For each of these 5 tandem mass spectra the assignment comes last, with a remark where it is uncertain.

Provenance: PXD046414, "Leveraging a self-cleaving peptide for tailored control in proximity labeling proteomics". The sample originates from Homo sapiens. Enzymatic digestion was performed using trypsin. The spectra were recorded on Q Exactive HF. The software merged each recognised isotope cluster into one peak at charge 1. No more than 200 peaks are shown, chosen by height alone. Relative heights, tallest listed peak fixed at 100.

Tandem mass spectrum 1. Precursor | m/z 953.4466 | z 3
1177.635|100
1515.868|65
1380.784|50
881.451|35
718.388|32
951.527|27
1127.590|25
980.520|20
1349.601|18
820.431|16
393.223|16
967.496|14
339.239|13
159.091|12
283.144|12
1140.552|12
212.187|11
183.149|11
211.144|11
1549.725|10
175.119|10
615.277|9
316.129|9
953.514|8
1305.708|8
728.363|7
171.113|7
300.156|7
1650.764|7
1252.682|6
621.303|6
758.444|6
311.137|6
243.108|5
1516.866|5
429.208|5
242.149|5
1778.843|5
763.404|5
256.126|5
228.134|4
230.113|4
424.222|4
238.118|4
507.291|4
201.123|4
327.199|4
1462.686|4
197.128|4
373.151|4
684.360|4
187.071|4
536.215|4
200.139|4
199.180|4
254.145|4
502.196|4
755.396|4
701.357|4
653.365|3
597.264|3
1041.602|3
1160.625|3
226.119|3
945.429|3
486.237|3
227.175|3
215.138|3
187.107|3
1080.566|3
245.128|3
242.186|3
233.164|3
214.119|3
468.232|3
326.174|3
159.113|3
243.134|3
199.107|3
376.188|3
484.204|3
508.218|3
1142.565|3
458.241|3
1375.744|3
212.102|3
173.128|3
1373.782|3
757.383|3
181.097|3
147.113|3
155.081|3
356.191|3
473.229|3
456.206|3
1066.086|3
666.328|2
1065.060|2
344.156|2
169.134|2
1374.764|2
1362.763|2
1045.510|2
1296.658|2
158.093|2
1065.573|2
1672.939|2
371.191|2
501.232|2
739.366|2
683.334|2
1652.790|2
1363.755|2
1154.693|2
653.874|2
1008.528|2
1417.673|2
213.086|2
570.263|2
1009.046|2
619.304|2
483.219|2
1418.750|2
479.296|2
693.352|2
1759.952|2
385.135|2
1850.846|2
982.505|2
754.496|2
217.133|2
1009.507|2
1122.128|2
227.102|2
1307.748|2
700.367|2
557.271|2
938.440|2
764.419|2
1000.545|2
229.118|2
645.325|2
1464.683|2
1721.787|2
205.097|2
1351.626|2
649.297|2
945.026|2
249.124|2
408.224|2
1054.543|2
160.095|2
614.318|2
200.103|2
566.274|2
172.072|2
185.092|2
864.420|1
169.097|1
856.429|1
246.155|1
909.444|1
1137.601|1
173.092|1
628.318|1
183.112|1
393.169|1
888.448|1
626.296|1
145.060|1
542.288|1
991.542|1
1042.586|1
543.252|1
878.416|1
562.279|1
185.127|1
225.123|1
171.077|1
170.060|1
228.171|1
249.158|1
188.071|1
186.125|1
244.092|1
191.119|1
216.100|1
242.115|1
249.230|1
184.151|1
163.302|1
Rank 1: YFAGNLASGGAAGATSLC[+119.0041]FVYPLDFAR
Estimated probability: 40%
Not ruled out: none of these (confidence 60%)
Precursor neutral mass: 2857.318 Da
Assigned peaks:
* 175.119 = y1
* 246.155 = y2
* 393.223 = y3
* 718.388 = y6
* 881.451 = y7
* 980.520 = y8
* 1127.590 = y9
* 1349.601 = y10
* 1462.686 = y11
* 1549.725 = y12
* 1650.764 = y13
* 311.137 = b2
* 666.328 = b6
* 938.440 = b10
* 158.093 = y1-NH3
* 701.357 = y6-NH3
* 864.420 = y7-NH3
* 536.215 = b5-NH3
* 649.297 = b6-NH3
* 283.144 = a2
* 200.103 = internal GAA
* 212.102 = internal GAT-H2O
* 216.100 = internal ASG
* 230.113 = internal GAT
* 243.108 = internal AGN
* 356.191 = internal AGNL
* 376.188 = internal LDF

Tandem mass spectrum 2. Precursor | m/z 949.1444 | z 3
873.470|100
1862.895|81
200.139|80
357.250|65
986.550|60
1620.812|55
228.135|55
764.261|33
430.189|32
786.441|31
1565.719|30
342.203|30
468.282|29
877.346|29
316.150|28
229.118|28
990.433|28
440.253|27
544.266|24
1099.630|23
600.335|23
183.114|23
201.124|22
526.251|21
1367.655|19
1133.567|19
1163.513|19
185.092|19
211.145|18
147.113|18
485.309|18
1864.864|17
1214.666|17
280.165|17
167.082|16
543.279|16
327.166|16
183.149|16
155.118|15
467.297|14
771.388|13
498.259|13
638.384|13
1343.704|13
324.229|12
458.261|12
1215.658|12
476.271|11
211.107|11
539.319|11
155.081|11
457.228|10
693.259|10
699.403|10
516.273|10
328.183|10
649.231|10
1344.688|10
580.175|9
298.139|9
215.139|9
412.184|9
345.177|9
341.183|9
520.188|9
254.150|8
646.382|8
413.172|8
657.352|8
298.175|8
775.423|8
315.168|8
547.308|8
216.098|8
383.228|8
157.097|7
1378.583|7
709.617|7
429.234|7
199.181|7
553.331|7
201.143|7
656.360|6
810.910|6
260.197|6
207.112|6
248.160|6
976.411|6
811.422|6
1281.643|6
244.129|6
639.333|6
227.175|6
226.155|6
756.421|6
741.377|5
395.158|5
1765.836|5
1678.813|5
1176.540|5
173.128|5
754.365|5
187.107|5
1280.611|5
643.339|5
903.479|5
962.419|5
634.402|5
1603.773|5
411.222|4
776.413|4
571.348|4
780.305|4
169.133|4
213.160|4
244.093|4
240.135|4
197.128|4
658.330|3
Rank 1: NLSDLIDLVPSLC[+119.0041]EDLLSSVDQPLK
Estimated probability: 40%
Not ruled out: none of these (confidence 60%)
Precursor neutral mass: 2844.411 Da
Assigned peaks:
* 147.113 = y1
* 260.197 = y2
* 357.250 = y3
* 485.309 = y4
* 600.335 = y5
* 699.403 = y6
* 786.441 = y7
* 873.470 = y8
* 986.550 = y9
* 1099.630 = y10
* 1214.666 = y11
* 1343.704 = y12
* 1565.719 = y13
* 1678.813 = y14
* 1765.836 = y15
* 1862.895 = y16
* 228.135 = b2
* 315.168 = b3
* 430.189 = b4
* 543.279 = b5
* 656.360 = b6
* 771.388 = b7
* 467.297 = y4-H2O
* 468.282 = y4-NH3
* 211.107 = b2-NH3
* 298.139 = b3-NH3
* 412.184 = b4-H2O
* 413.172 = b4-NH3
* 526.251 = b5-NH3
* 639.333 = b6-NH3
* 754.365 = b7-NH3
* 200.139 = a2
* 157.097 = internal PS-CO
* 167.082 = internal PS-H2O
* 169.133 = internal VP-CO
* 173.128 = internal LS-CO
* 183.114 = internal LS-H2O
* 183.149 = internal PL-CO
* 185.092 = internal PS
* 187.107 = internal SV
* 197.128 = internal VP
* 199.181 = internal LI-CO
* 201.124 = internal LS
* 211.145 = internal PL
* 213.160 = internal LV
* 216.098 = internal DQ-CO
* 227.175 = internal LI
* 229.118 = internal DL
* 244.093 = internal DQ
* 280.165 = internal PSL-H2O
* 298.175 = internal PSL
* 316.150 = internal LSD
* 342.203 = internal DLI
* 429.234 = internal LSDL
* 457.228 = internal DLID
* 520.188 = internal PSLC[+119.0041]
* 580.175 = internal LC[+119.0041]ED
* 649.231 = internal PSLC[+119.0041]E
* 764.261 = internal PSLC[+119.0041]ED
* 201.143 = a2 13C

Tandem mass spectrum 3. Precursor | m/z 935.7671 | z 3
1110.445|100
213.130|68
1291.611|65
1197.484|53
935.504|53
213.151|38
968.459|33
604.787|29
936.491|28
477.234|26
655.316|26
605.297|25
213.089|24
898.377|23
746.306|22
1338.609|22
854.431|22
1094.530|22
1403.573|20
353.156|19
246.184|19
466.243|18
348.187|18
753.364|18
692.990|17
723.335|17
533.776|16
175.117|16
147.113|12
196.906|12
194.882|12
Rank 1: TNHIGHTGYLNTVTVSPDGSLC[+119.0041]ASGGK
Estimated probability: 35%
Not ruled out: none of these (confidence 65%)
Precursor neutral mass: 2804.279 Da
Assigned peaks:
* 147.113 = y1
* 348.187 = y4
* 898.377 = y9
* 1110.445 = y11
* 1197.484 = y12
* 353.156 = b3
* 466.243 = b4
* 1094.530 = b10
* 604.787 = b11++
* 655.316 = b12++
* 1291.611 = b12-H2O

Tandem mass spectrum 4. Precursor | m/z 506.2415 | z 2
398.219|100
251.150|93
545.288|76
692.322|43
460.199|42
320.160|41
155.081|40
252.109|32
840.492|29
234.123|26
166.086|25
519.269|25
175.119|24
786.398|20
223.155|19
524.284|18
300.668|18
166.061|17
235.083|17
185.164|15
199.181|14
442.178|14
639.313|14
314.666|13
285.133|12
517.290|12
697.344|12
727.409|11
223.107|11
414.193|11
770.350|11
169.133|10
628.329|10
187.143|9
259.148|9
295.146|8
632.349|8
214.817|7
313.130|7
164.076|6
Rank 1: LHFFM[Oxidation]PGF
Estimated probability: 99%
Mods: oxidation on M5 | Theoretical neutral mass: 1010.4684 Da | Precursor error: +0.0 ppm | Precursor neutral mass: 1010.468 Da | Peptide ends: one end was not made by the enzyme
Assigned peaks:
* 166.086 = y1
* 223.107 = y2
* 320.160 = y3
* 251.150 = b2
* 398.219 = b3
* 545.288 = b4
* 692.322 = b5
* 223.155 = a2
* 517.290 = a4
* 155.081 = internal PG
* 285.133 = internal HF
* 295.146 = internal FF
* 442.178 = internal FFM[Oxidation]

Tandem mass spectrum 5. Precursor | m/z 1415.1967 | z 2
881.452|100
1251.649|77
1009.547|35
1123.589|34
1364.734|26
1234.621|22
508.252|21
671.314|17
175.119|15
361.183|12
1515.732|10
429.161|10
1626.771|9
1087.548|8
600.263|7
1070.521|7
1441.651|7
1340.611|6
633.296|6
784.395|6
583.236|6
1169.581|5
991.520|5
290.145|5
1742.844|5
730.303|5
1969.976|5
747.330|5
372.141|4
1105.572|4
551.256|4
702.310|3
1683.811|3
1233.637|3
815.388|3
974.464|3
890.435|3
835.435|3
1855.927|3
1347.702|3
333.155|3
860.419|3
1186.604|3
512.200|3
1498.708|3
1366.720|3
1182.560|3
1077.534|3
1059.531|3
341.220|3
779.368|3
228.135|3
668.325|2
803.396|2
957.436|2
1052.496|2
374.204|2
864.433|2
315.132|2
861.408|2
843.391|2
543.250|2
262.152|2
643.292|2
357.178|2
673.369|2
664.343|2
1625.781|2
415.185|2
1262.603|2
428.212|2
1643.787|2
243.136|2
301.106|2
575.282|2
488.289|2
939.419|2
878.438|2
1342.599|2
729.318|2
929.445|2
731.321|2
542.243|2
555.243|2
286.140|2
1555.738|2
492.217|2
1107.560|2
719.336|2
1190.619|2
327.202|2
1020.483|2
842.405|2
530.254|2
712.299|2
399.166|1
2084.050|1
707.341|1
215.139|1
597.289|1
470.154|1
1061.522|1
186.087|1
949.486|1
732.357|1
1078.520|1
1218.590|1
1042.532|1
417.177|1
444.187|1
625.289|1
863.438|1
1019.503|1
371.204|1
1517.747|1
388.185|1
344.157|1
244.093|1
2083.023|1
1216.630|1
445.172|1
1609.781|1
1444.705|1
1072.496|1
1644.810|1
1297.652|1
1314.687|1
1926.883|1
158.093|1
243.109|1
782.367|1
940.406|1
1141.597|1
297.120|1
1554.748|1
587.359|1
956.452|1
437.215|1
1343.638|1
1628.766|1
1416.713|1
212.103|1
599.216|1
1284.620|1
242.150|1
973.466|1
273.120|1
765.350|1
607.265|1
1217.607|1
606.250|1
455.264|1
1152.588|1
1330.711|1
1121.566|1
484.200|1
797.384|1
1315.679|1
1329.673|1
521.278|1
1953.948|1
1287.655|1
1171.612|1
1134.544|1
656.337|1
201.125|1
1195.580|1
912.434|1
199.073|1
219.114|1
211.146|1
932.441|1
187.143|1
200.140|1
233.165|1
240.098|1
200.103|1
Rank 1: GDLENAFLNLVQC[+47.9847]IQNKPLYFADR
Estimated probability: 40%
Not ruled out: none of these (confidence 60%)
Precursor neutral mass: 2828.379 Da
Assigned peaks:
* 175.119 = y1
* 290.145 = y2
* 361.183 = y3
* 508.252 = y4
* 671.314 = y5
* 784.395 = y6
* 881.452 = y7
* 1009.547 = y8
* 1123.589 = y9
* 1251.649 = y10
* 1364.734 = y11
* 1515.732 = y12
* 1643.787 = y13
* 1742.844 = y14
* 1855.927 = y15
* 1969.976 = y16
* 286.140 = b3
* 415.185 = b4
* 600.263 = b6
* 747.330 = b7
* 860.419 = b8
* 974.464 = b9
* 1087.548 = b10
* 1186.604 = b11
* 158.093 = y1-NH3
* 273.120 = y2-NH3
* 344.157 = y3-NH3
* 863.438 = y7-H2O
* 864.433 = y7-NH3
* 1105.572 = y9-H2O
* 1233.637 = y10-H2O
* 1234.621 = y10-NH3
* 1347.702 = y11-NH3
* 1498.708 = y12-NH3
* 1625.781 = y13-H2O
* 1626.771 = y13-NH3
* 512.200 = b5-NH3
* 583.236 = b6-NH3
* 729.318 = b7-H2O
* 730.303 = b7-NH3
* 842.405 = b8-H2O
* 843.391 = b8-NH3
* 956.452 = b9-H2O
* 957.436 = b9-NH3
* 1070.521 = b10-NH3
* 1169.581 = b11-NH3
* 1297.652 = b12-NH3
* 719.336 = a7
* 186.087 = internal NA
* 200.140 = internal LN-CO
* 211.146 = internal PL
* 215.139 = internal LE-CO
* 219.114 = internal AF
* 228.135 = internal LN
* 242.150 = internal IQ
* 243.109 = internal QN
* 243.136 = internal LE
* 244.093 = internal EN
* 297.120 = internal ENA-H2O
* 315.132 = internal ENA
* 327.202 = internal NLV
* 333.155 = internal NAF
* 341.220 = internal LNL
* 357.178 = internal LEN
* 371.204 = internal QNK
* 428.212 = internal LENA
* 455.264 = internal NLVQ
* 488.289 = internal FLNL
* 521.278 = internal PLYF
* 707.341 = internal PLYFAD